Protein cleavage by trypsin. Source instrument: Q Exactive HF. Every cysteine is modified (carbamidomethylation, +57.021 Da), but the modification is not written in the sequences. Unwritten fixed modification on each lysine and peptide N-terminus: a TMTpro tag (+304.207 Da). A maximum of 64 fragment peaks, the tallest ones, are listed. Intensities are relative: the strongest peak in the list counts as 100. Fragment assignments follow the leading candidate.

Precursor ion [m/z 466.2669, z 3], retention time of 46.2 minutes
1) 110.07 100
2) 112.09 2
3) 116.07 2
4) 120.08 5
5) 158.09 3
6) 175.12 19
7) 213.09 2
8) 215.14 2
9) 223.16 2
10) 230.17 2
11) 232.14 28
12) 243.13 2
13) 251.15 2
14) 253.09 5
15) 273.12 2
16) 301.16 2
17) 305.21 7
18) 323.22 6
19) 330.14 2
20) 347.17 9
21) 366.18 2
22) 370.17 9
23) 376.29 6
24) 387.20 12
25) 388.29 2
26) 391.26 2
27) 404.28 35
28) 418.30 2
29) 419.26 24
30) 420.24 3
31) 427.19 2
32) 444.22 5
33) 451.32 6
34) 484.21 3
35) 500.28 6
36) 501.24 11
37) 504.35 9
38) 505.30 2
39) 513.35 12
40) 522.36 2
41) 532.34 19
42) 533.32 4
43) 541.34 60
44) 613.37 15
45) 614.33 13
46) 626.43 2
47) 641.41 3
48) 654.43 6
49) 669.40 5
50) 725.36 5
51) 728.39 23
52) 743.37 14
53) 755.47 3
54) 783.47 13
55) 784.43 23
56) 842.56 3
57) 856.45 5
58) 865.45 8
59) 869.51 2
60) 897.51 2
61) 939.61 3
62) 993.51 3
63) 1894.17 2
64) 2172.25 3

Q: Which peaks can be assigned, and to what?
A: {"imm H": 110.07, "imm R-NH3": 112.09, "y1-NH3": 158.09, "y1": 175.12, "internal PD": 213.09, "internal IE-CO": 215.14, "internal HI-CO": 223.16, "y2": 232.14, "internal IE": 243.13, "internal HI": 251.15, "intact tag": 305.21, "y3-NH3": 330.14, "y3": 347.17, "a1": 376.29, "b1": 404.28, "y4-NH3": 427.19, "y4": 444.22, "y5-NH3": 484.21, "y5": 501.24, "a2": 513.35, "b2": 541.34, "y6": 614.33, "a3": 626.43, "b3": 654.43, "y7-H2O": 725.36, "y7": 743.37, "a4": 755.47, "b4": 783.47, "y8": 856.45, "y9": 993.51}

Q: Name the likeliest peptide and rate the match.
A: VHIEIGPDGR - high, 99%

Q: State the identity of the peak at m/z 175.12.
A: m/z: 175.12 | Ion: y1 | Description: the last residue (R), charge 1+

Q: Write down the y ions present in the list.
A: y1, y2, y3, y4, y5, y6, y7, y8 and y9.

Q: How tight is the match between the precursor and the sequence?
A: Using the theoretical m/z of 466.2671, one obtains an error of -0.5 ppm.